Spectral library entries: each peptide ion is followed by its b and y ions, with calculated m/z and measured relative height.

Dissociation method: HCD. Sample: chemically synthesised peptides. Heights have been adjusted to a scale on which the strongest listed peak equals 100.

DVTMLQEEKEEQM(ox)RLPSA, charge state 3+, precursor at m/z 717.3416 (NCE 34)
177.087   9 "y2" | 215.103   88 "b2" | 274.140   83 "y3" |
316.150   100 "b3" | 387.224   7 "y4" | 447.191   10 "b4" |
474.234   18 "y8^2" | 543.325   20 "y5" | 560.275   6 "b5" |
602.803   16 "y10^2" | 667.324   13 "y11^2" | 690.360   12 "y6" |
731.846   21 "y12^2" | 795.875   30 "y13^2" | 818.419   19 "y7" |
852.417   58 "y14^2" | 917.937   23 "y15^2" | 947.461   15 "y8" |
968.461   39 "y16^2" | 1076.504   17 "y9" | 1204.599   8 "y10"

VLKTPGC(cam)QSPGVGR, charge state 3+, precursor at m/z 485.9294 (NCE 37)
175.119   8 "y1" | 213.160   9 "b2" | 232.140   6 "y2" |
243.145   18 "y5^2" | 331.209   3 "y3" | 341.255   1 "b3" |
388.230   23 "y4" | 442.302   6 "b4" | 485.283   100 "y5" |
507.743   18 "y10^2" | 558.267   3 "y11^2" | 572.315   29 "y6" |
596.377   1 "b6" | 622.314   2 "y12^2" | 700.374   7 "y7" |
756.407   1 "b7" | 860.404   3 "y8" | 917.426   7 "y9" |
1014.479   16 "y10" | 1115.526   3 "y11"

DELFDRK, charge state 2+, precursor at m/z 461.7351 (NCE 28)
147.113   7 "y1" | 245.077   71 "b2" | 283.158   2 "y4^2" |
303.214   25 "y2" | 339.700   31 "y5^2" | 358.161   9 "b3" |
404.222   12 "y6^2" | 418.241   23 "y3" | 565.309   100 "y4" |
678.393   78 "y5" | 776.357   1 "b6"

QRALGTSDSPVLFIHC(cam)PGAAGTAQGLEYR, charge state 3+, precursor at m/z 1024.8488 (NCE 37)
175.119   8 "y1" | 285.167   3 "b2" | 338.182   18 "y2" |
356.204   3 "b3" | 458.728   7 "b9^2" | 467.225   2 "y3" |
469.288   4 "b4" | 507.254   17 "b10^2" | 556.788   14 "b11^2" |
580.309   2 "y4" | 613.330   7 "b12^2" | 627.357   3 "b6" |
637.330   6 "y5" | 714.389   3 "b7" | 765.389   3 "y6" |
829.416   39 "b8" | 836.426   7 "y7" | 916.448   20 "b9" |
937.474   4 "y8" | 994.495   12 "y9" | 1065.532   15 "y10" |
1112.569   22 "b11" | 1136.569   7 "y11" | 1193.591   14 "y12" |
1225.654   16 "b12" | 1290.644   100 "y13" | 1372.722   19 "b13" |
1450.674   31 "y14" | 1485.806   14 "b14" | 1587.733   16 "y15" |
1700.817   3 "y16"

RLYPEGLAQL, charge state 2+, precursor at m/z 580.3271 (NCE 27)
132.102   9 "y1" | 260.160   20 "y2" | 270.192   3 "b2" |
330.179   1 "b5^2" | 331.198   8 "y3" | 358.690   9 "b6^2" |
415.232   17 "b7^2" | 433.256   28 "b3" | 450.751   16 "b8^2" |
514.780   2 "b9^2" | 659.351   14 "b5" | 716.373   60 "b6" |
727.398   10 "y7" | 829.457   100 "b7" | 890.462   2 "y8" |
900.494   90 "b8" | 1028.552   27 "b9"

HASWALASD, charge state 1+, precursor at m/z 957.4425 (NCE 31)
209.103   100 "b2" | 221.077   6 "y2" | 296.135   42 "b3" |
405.198   4 "y4" | 476.235   4 "y5" | 482.215   33 "b4" |
553.252   95 "b5" | 662.314   5 "y6" | 666.336   78 "b6" |
737.373   50 "b7" | 824.405   16 "b8"